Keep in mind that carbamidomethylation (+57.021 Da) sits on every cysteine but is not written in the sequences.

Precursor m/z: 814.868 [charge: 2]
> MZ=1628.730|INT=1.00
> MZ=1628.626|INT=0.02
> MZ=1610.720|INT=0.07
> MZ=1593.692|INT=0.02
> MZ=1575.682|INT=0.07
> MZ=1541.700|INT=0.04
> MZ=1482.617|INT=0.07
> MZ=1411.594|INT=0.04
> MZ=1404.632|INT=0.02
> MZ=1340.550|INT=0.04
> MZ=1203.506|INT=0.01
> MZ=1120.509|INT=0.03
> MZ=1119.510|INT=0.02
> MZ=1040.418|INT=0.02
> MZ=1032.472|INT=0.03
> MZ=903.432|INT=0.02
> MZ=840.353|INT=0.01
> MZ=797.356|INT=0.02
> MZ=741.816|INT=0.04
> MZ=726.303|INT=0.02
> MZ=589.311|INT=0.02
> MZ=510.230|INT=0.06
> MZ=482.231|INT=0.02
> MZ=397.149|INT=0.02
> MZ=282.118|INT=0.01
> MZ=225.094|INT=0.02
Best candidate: SHGDLSENAEYHAAK - 99%
Chemical formula: C68H101N21O26
Theoretical neutral mass: 1627.7227 Da
Annotated peaks:
> MZ=1628.730|INT=1.00 (p)
> MZ=1628.626|INT=0.02 (?)
> MZ=1610.720|INT=0.07 (?)
> MZ=1593.692|INT=0.02 (?)
> MZ=1575.682|INT=0.07 (?)
> MZ=1541.700|INT=0.04 (y14)
> MZ=1482.617|INT=0.07 (b14)
> MZ=1411.594|INT=0.04 (b13)
> MZ=1404.632|INT=0.02 (y13)
> MZ=1340.550|INT=0.04 (b12)
> MZ=1203.506|INT=0.01 (b11)
> MZ=1120.509|INT=0.03 (?)
> MZ=1119.510|INT=0.02 (y10)
> MZ=1040.418|INT=0.02 (b10)
> MZ=1032.472|INT=0.03 (y9)
> MZ=903.432|INT=0.02 (y8)
> MZ=840.353|INT=0.01 (b8)
> MZ=797.356|INT=0.02 (?)
> MZ=741.816|INT=0.04 (b14++)
> MZ=726.303|INT=0.02 (b7)
> MZ=589.311|INT=0.02 (y5)
> MZ=510.230|INT=0.06 (b5)
> MZ=482.231|INT=0.02 (?)
> MZ=397.149|INT=0.02 (b4)
> MZ=282.118|INT=0.01 (b3)
> MZ=225.094|INT=0.02 (b2)

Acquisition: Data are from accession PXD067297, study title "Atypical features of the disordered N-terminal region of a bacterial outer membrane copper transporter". The sample analysed here came from Caulobacter vibrioides NA1000. The sample: strain: NA1000; medium: PYE. Enzymatic digestion was performed using trypsin. Instrument for these spectra: timsTOF Pro.